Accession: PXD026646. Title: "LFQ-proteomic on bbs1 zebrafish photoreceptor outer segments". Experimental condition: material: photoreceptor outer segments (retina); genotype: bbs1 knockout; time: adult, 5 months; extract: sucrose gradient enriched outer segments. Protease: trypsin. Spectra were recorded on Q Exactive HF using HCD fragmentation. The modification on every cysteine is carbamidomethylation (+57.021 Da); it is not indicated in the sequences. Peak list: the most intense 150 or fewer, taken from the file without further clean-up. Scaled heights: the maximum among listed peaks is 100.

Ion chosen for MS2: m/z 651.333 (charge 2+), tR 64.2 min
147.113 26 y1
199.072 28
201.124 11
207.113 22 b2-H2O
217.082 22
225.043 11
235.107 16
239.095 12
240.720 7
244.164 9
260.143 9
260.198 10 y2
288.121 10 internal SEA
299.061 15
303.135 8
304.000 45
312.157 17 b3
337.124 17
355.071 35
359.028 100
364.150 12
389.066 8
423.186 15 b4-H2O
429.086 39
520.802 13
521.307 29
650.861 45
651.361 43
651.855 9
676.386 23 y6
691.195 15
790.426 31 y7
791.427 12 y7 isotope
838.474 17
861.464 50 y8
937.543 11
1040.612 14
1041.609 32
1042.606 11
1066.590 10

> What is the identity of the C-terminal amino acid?
K (lysine).

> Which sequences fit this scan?
(pyro)-QLSEANSDTILK
Confidence in the match: high, 99%
Lower-ranked matches: -

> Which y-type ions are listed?
y1, y2, y6, y7 and y8.